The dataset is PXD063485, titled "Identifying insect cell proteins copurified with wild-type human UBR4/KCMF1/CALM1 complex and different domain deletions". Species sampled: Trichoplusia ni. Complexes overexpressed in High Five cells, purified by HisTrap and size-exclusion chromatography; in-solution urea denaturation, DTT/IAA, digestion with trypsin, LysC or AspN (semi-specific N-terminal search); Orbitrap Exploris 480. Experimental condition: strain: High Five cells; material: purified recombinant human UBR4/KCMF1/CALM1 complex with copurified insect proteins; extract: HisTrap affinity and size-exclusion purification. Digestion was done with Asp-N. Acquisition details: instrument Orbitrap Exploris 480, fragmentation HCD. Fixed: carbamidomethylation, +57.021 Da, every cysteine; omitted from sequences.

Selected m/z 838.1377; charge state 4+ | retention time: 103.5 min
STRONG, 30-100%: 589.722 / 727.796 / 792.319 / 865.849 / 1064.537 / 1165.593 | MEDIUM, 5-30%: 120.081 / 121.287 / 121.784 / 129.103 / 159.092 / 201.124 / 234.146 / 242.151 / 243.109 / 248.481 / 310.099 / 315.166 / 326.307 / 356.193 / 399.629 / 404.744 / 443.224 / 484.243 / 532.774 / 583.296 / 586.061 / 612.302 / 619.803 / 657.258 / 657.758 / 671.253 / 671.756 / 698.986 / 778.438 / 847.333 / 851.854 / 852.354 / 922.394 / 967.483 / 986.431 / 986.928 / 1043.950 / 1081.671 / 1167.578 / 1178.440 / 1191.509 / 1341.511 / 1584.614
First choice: DMCRFHSEDYIEFLQNVTPQNIQSYSK - 99%
Modified residues: only the fixed ones
Theoretical neutral mass: 3348.5180 Da
Precursor mass error: +1.1 ppm
Backbone bonds with an ion: 14 of 26
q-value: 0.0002
Organism: Trichoplusia ni
Measured neutral mass: 3348.522 Da
Identified fragments: 792.319 b12++ | 1064.537 y9 | 865.849 b13++ | 589.722 b9++ | 1165.593 y10 | 727.796 b11++ | 671.756 b10++ isotope | 532.774 y9++ | 671.253 b10++ | 120.081 Imm-F | 986.928 b15++ isotope | 243.109 internal QN | 922.394 b14++ | 1178.440 b9 | 612.302 y5 | 986.431 b15++ | 583.296 y10++ | 847.333 b6 | 967.483 y8 | 356.193 internal LQN | 234.146 y2 | 242.151 internal LQ | 129.103 y1-H2O | 443.224 internal QNVT | 201.124 internal VT | 484.243 y4 | 1341.511 b10 | 315.166 internal NVT